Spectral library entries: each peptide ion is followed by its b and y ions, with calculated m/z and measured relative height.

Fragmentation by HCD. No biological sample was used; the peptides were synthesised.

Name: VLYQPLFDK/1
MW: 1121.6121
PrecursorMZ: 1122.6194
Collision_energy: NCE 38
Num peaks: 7
147.113 30 y1
213.160 94 b2
262.140 54 y2
376.223 25 b3
409.208 100 y3
522.292 25 y4
619.345 76 y5

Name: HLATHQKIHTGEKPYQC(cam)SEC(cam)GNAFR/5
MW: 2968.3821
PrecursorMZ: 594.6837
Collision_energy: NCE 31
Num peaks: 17
175.119 19 y1
251.150 17 b2
322.187 26 y2
356.202 5 b9(3+)
362.663 18 y6(2+)
393.224 47 y3
451.906 4 b12(3+)
465.269 8 b8(2+)
507.267 44 y4
533.799 12 b9(2+)
564.289 100 y5
677.339 18 b17(3+)
706.350 13 b18(3+)
724.320 80 y6
749.364 33 b19(3+)
821.715 11 b21(3+)
853.362 18 y7

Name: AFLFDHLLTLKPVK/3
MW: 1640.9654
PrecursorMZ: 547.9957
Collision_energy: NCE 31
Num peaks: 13
147.113 13 y1
219.113 32 b2
332.197 4 b3
343.234 17 y3
471.329 4 y4
524.847 20 y9(2+)
582.361 11 y10(2+)
655.895 51 y11(2+)
685.461 8 y6
712.437 100 y12(2+)
785.971 13 y13(2+)
798.545 14 y7
911.629 6 y8

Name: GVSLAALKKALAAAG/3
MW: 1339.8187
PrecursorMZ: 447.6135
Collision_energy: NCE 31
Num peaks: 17
147.076 31 y2
157.097 44 b2
218.114 8 y3
244.129 11 b3
289.151 4 y4
357.213 1 b4
402.235 1 y5
421.777 2 y9(2+)
457.295 10 y10(2+)
492.814 25 y11(2+)
549.356 7 y12(2+)
592.872 100 y13(2+)
601.367 8 y7
729.462 14 y8
842.546 7 y9
913.583 7 y10
984.620 11 y11

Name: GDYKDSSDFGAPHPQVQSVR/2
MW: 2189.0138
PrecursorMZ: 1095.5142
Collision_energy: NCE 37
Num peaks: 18
175.119 11 y1
361.219 10 y3
489.278 10 y4
579.241 13 b5
588.346 10 y5
806.397 6 y15(2+)
813.458 100 y7
950.517 13 y8
1047.569 100 y9
1118.607 16 y10
1143.459 7 b11
1175.628 34 y11
1322.696 27 y12
1377.571 7 b13
1437.723 11 y13
1524.755 14 y14
1611.787 11 y15
1726.814 10 y16

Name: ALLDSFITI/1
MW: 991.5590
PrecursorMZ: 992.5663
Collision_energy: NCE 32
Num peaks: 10
132.102 1 y1
185.128 100 b2
233.150 26 y2
298.213 46 b3
346.234 5 y3
413.239 61 b4
500.271 41 b5
647.340 59 b6
760.424 6 b7
861.472 3 b8

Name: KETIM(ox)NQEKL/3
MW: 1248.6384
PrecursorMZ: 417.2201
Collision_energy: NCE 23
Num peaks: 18
132.102 29 y1
180.100 4 b3(2+)
258.145 16 b2
260.197 18 y2
310.160 35 b5(2+)
359.193 18 b3
367.181 11 b6(2+)
389.239 26 y3
389.692 14 y6(2+)
431.210 5 b7(2+)
472.277 100 b4
517.298 11 y4
619.312 20 b5
631.341 47 y5
733.355 8 b6
778.376 7 y6
861.413 5 b7
990.456 13 b8

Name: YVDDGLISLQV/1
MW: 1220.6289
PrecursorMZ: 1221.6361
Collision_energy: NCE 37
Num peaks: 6
246.145 52 y2
263.139 89 b2
378.166 94 b3
493.193 55 b4
550.214 100 b5
663.298 38 b6

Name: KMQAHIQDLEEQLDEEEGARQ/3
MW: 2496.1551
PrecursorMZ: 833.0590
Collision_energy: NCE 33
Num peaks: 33
147.076 29 y1
260.143 2 b2
298.652 4 b5(2+)
303.178 14 y2
355.194 5 b6(2+)
374.215 7 y3
388.201 5 b3
419.224 13 b7(2+)
431.236 51 y4
459.238 9 b4
476.737 93 b8(2+)
523.741 2 y9(2+)
533.279 28 b9(2+)
560.279 43 y5
596.297 36 b5
597.800 38 b10(2+)
662.322 30 b11(2+)
689.321 42 y6
709.381 34 b6
726.351 20 b12(2+)
782.893 3 b13(2+)
818.364 62 y7
837.440 11 b7
840.406 6 b14(2+)
933.391 100 y8
952.467 21 b8
1046.475 48 y9
1065.551 15 b9
1174.533 16 y10
1194.594 14 b10
1303.576 12 y11
1323.636 9 b11
1432.619 3 y12

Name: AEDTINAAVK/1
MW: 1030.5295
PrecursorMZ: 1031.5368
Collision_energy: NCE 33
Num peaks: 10
147.113 48 y1
201.087 40 b2
246.181 49 y2
317.218 57 y3
388.255 95 y4
417.162 100 b4
502.298 51 y5
530.246 30 b5
715.326 99 b7
786.363 40 b8

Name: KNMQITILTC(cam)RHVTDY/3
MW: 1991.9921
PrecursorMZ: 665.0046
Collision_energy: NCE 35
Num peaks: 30
182.081 100 y1
243.145 20 b2
251.626 2 b4(2+)
297.108 40 y2
308.168 5 b5(2+)
358.692 20 b6(2+)
374.186 7 b3
398.156 10 y3
502.244 21 b4
526.235 6 y8(2+)
582.777 6 y9(2+)
615.328 26 b5
634.283 6 y5
639.319 3 y10(2+)
680.365 14 b11(2+)
689.843 5 y11(2+)
716.376 34 b6
748.895 33 b12(2+)
790.384 10 y6
798.429 11 b13(2+)
829.460 22 b7
875.934 8 y14(2+)
906.466 8 b15(2+)
932.956 5 y15(2+)
942.544 4 b8
950.415 19 y7
1051.463 39 y8
1164.547 29 y9
1277.631 9 y10
1378.678 11 y11